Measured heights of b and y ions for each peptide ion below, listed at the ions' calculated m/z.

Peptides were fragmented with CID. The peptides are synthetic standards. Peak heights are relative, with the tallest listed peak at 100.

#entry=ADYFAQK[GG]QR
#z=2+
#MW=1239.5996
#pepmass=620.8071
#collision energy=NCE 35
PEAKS
	175.119 (2%) [y1]
	303.178 (22%) [y2]
	337.191 (1%) [y4++]
	350.135 (26%) [b3]
	372.709 (5%) [y5++]
	446.243 (19%) [y6++]
	469.722 (21%) [b7++]
	497.203 (18%) [b4]
	527.775 (100%) [y7++]
	533.751 (2%) [b8++]
	545.315 (51%) [y3]
	568.240 (30%) [b5]
	585.289 (11%) [y8++]
	673.374 (65%) [y4]
	696.299 (14%) [b6]
	744.411 (95%) [y5]
	891.480 (32%) [y6]
	938.437 (14%) [b7]
	1054.543 (3%) [y7]
	1066.495 (11%) [b8]

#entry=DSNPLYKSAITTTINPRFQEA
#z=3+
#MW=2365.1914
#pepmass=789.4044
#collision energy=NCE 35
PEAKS
	325.666 (2%) [y5++]
	347.156 (1%) [y3]
	374.193 (2%) [y6++]
	409.706 (2%) [b7++]
	414.162 (8%) [b4]
	431.214 (3%) [y7++]
	453.222 (2%) [b8++]
	487.756 (3%) [y8++]
	494.225 (4%) [y4]
	527.246 (4%) [b5]
	538.280 (3%) [y9++]
	545.282 (5%) [b10++]
	588.804 (5%) [y10++]
	595.806 (5%) [b11++]
	639.328 (6%) [y11++]
	646.330 (5%) [b12++]
	650.326 (4%) [y5]
	690.309 (9%) [b6]
	695.870 (7%) [y12++]
	696.854 (23%) [b13++]
	731.388 (13%) [y13++]
	747.378 (55%) [y6]
	753.396 (64%) [b14++]
	774.904 (8%) [y14++]
	810.417 (24%) [b15++]
	818.404 (6%) [b7]
	838.952 (4%) [y15++]
	858.944 (3%) [b16++]
	861.421 (63%) [y7]
	905.436 (6%) [b8]
	920.484 (6%) [y16++]
	936.994 (20%) [b17++]
	974.505 (37%) [y8]
	976.473 (100%) [b9]
	977.026 (28%) [y17++]
	1010.529 (12%) [b18++]
	1025.552 (10%) [y18++]
	1074.558 (28%) [b19++]
	1075.553 (44%) [y9]
	1082.573 (7%) [y19++]
	1089.557 (15%) [b10]
	1126.089 (3%) [y20++]
	1139.079 (4%) [b20++]
	1176.601 (4%) [y10]
	1190.605 (4%) [b11]
	1277.648 (2%) [y11]
	1291.653 (2%) [b12]
	1392.701 (4%) [b13]

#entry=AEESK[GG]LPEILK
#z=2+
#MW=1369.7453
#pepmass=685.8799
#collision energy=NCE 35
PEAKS
	201.087 (3%) [b2]
	260.197 (11%) [y2]
	330.130 (5%) [b3]
	356.734 (2%) [y6++]
	373.281 (7%) [y3]
	386.695 (2%) [b6++]
	417.162 (3%) [b4]
	435.222 (3%) [b7++]
	477.803 (3%) [y7++]
	499.743 (1%) [b8++]
	502.324 (9%) [y4]
	521.319 (13%) [y8++]
	556.285 (4%) [b9++]
	585.840 (22%) [y9++]
	599.376 (100%) [y5]
	612.827 (5%) [b10++]
	650.361 (11%) [y10++]
	659.299 (26%) [b5]
	712.460 (50%) [y6]
	772.384 (49%) [b6]
	869.436 (2%) [b7]
	954.598 (12%) [y7]
	998.479 (5%) [b8]
	1041.630 (20%) [y8]
	1111.563 (12%) [b9]
	1170.673 (7%) [y9]
	1224.647 (10%) [b10]

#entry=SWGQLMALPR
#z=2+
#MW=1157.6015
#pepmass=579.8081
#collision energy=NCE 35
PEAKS
	175.119 (4%) [y1]
	272.172 (76%) [y2]
	274.119 (43%) [b2]
	294.170 (1%) [y5++]
	331.140 (4%) [b3]
	385.256 (61%) [y3]
	443.252 (6%) [y8++]
	456.293 (51%) [y4]
	459.199 (15%) [b4]
	536.292 (6%) [y9++]
	572.283 (28%) [b5]
	587.333 (59%) [y5]
	700.417 (47%) [y6]
	703.323 (23%) [b6]
	774.360 (30%) [b7]
	828.476 (12%) [y7]
	885.497 (100%) [y8]
	887.444 (61%) [b8]
	984.497 (4%) [b9]

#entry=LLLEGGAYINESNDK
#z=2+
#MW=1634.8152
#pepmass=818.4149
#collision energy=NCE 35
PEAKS
	262.140 (3%) [y2]
	340.259 (9%) [b3]
	376.183 (5%) [y3]
	410.196 (4%) [y7++]
	463.215 (21%) [y4]
	469.302 (14%) [b4]
	526.324 (5%) [b5]
	527.246 (2%) [y9++]
	555.757 (2%) [y10++]
	583.345 (6%) [b6]
	584.267 (5%) [y11++]
	592.257 (19%) [y5]
	648.789 (10%) [y12++]
	654.382 (25%) [b7]
	705.331 (100%) [y13++]
	706.300 (83%) [y6]
	761.873 (11%) [y14++]
	930.529 (32%) [b9]
	982.448 (78%) [y8]
	1044.572 (8%) [b10]
	1053.485 (19%) [y9]
	1110.506 (32%) [y10]
	1167.528 (83%) [y11]
	1173.615 (14%) [b11]
	1260.647 (5%) [b12]
	1296.570 (39%) [y12]
	1374.690 (4%) [b13]
	1409.654 (12%) [y13]
	1489.717 (3%) [b14]

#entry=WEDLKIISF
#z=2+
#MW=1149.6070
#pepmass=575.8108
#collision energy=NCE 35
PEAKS
	166.086 (8%) [y1]
	253.118 (64%) [y2]
	316.129 (36%) [b2]
	366.202 (5%) [y3]
	431.156 (9%) [b3]
	449.755 (2%) [b7++]
	479.286 (13%) [y4]
	493.271 (11%) [b8++]
	544.240 (13%) [b4]
	607.381 (20%) [y5]
	672.335 (5%) [b5]
	720.465 (15%) [y6]
	785.419 (13%) [b6]
	835.492 (100%) [y7]
	898.503 (73%) [b7]
	964.535 (11%) [y8]
	985.535 (27%) [b8]

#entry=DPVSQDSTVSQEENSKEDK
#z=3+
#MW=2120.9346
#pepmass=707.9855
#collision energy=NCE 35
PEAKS
	312.155 (7%) [b3]
	399.187 (2%) [b4]
	597.268 (2%) [y10++]
	642.273 (2%) [b6]
	697.326 (2%) [y12++]
	740.842 (6%) [y13++]
	798.355 (13%) [y14++]
	862.384 (17%) [y15++]
	905.901 (100%) [y16++]
	930.908 (2%) [b17++]
	955.435 (21%) [y17++]
	978.437 (1%) [y8]
	988.422 (1%) [b18++]
	1193.528 (1%) [y10]